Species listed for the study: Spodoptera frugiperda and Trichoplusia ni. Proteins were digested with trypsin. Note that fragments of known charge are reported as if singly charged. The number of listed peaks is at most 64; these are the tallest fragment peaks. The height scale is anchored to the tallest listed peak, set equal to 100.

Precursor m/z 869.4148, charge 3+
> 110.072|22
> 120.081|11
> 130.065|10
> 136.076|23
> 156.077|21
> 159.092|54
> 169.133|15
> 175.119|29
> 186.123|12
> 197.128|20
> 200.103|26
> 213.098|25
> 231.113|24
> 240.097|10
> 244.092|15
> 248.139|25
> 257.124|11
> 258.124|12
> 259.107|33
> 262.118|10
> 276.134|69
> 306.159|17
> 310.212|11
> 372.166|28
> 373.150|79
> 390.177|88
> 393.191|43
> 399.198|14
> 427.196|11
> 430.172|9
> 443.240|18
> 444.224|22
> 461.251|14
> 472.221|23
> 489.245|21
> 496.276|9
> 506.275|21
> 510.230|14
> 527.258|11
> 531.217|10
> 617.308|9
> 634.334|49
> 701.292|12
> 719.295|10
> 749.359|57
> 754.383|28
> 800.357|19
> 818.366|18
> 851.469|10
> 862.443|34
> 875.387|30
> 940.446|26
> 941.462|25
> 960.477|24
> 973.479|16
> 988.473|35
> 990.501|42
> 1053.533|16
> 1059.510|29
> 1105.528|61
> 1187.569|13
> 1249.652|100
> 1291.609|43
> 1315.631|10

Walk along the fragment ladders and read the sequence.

From precursor m/z 869.4148 and charge 3+, the neutral mass comes to 2605.223 Da.

y series, read from the C-terminus, starting from water plus a proton (19.018):
y1 175.119: +156.101 = R
y2 306.159: +131.040 = M
y3 393.191: +87.032 = S
y4 506.275: +113.084 = L/I
y5 634.334: +128.059 = Q
y6 749.359: +115.025 = D
y7 862.443: +113.084 = L/I
y8 990.501: +128.058 = Q
y9 1105.528: +115.027 = D
y10 1291.609: +186.081 = W
Subtract the last y ion from the whole peptide (MH+): 1314.62 = an unassigned stretch

From a start of one proton (1.007), the b ions read from the N-terminal end:
b 531.217: +530.210 = an unassigned stretch
b 719.295: +188.078 = a gap consistent with G + M, or S + T
b 818.366: +99.071 = V
b 875.387: +57.021 = G
b 988.473: +113.086 = L/I
b 1059.510: +71.037 = A
b 1187.569: +128.059 = Q
b 1315.631: +128.062 = Q

Partial sequence: [gap 530.210][gap 188.078]VGLAQQWDQLDQLSMR. L = Leu or Ile.

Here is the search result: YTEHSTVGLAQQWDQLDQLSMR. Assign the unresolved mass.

530.210 Da is YTEH, whose residues add up to 530.213.
188.078 Da is ST, whose residues add up to 188.080.
The whole peptide comes to 2605.223 Da, against 2605.223 measured.

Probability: 99%
Peak annotations: 110.072 is Imm-H; 136.076 is Imm-Y; 159.092 is Imm-W; 175.119 is y1; 200.103 is internal AQ; 244.092 is internal DQ; 257.124 is internal QQ; 306.159 is y2; 393.191 is y3; 430.172 is internal QWD; 489.245 is y4-NH3; 506.275 is y4; 531.217 is b4; 617.308 is y5-NH3; 634.334 is y5; 701.292 is b6-H2O; 719.295 is b6; 749.359 is y6; 800.357 is b7-H2O; 818.366 is b7; 862.443 is y7; 875.387 is b8; 960.477 is a9; 973.479 is y8-NH3; 988.473 is b9; 990.501 is y8; 1059.510 is b10; 1105.528 is y9; 1187.569 is b11; 1291.609 is y10; 1315.631 is b12